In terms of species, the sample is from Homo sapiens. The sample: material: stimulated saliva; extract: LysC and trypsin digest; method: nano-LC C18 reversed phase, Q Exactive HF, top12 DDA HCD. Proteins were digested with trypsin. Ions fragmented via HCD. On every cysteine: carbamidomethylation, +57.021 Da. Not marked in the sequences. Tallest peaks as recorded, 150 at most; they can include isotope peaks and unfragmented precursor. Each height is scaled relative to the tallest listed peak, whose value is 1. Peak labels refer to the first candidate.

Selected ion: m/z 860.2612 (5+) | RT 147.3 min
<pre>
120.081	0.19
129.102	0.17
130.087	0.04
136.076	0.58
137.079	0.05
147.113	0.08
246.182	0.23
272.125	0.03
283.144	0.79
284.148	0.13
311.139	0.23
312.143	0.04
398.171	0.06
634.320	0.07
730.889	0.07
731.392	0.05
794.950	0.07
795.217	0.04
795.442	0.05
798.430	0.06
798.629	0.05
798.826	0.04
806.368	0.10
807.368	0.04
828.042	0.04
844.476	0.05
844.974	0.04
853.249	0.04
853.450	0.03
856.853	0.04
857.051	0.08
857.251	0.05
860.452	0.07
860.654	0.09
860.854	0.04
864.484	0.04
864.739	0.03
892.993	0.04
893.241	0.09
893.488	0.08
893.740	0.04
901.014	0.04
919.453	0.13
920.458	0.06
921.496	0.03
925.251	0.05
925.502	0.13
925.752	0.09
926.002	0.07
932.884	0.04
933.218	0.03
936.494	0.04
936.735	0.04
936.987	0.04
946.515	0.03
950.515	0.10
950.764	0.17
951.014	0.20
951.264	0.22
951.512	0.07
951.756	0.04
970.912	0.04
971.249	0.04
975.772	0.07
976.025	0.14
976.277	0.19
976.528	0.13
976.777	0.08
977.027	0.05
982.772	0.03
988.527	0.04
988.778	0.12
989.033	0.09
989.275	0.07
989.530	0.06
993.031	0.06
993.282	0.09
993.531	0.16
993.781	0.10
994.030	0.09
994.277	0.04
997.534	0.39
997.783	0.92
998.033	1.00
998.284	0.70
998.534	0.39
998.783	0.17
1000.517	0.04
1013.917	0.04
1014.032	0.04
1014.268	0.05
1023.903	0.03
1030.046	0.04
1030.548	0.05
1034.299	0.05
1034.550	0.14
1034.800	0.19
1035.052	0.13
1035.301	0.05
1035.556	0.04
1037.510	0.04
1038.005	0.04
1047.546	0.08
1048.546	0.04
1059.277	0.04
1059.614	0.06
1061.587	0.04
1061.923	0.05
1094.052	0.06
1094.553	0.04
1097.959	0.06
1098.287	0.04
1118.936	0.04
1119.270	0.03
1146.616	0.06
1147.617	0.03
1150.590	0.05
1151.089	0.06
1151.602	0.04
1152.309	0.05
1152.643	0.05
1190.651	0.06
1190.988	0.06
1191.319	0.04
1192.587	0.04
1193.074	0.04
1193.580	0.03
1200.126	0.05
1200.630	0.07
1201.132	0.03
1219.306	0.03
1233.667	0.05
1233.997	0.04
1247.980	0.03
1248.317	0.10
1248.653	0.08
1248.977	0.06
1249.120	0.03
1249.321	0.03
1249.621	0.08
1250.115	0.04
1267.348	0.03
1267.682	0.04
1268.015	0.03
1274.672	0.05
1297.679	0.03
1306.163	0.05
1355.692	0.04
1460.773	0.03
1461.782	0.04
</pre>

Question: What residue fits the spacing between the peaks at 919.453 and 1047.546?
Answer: A gap of 128.093 fits lysine (K), residue mass 128.095.

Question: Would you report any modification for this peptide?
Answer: The answer is no.

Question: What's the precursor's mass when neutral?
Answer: In daltons, 4296.270, from (m/z − 1.00728) × 5.

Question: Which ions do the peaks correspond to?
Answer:
mz,ion
147.113,y1+
246.182,y2+
634.320,y5+
806.368,y7+
919.453,y8+
1047.546,y9+
1146.616,y10+
1274.672,y11+
1460.773,y13+
730.889,y13++
844.476,y15++
901.014,y16++
932.884,y26+++
1059.277,y29+++
311.139,b2+
398.171,b3+
1249.120,b22++
129.102,y1-H2O+
130.087,y1-NH3+
283.144,a2+
856.853,precursor-NH3^5
120.081,F immonium
136.076,Y immonium
137.079,Y immonium M+1
284.148,a2+ M+1
312.143,b2+ M+1
731.392,y13++ M+1
807.368,y7+ M+1
844.974,y15++ M+1
857.051,precursor-NH3^5 M+1
857.251,precursor-NH3^5 M+2
920.458,y8+ M+1
933.218,y26+++ M+1
1048.546,y9+ M+1
1059.614,y29+++ M+1
1147.617,y10+ M+1
1249.621,b22++ M+1
1250.115,b22++ M+2
1461.782,y13+ M+1

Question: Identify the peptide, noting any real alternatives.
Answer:
  YFSTTEDYDHEITGLRVSVGLLLVKSVQVKLGDSWDVK, highly likely

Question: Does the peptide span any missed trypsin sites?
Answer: 3; cleavage was missed after R16, K25 and K30.

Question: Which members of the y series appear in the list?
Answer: y1, y2, y5, y7, y8, y9, y10, y11, y13, y15, y16, y26 and y29.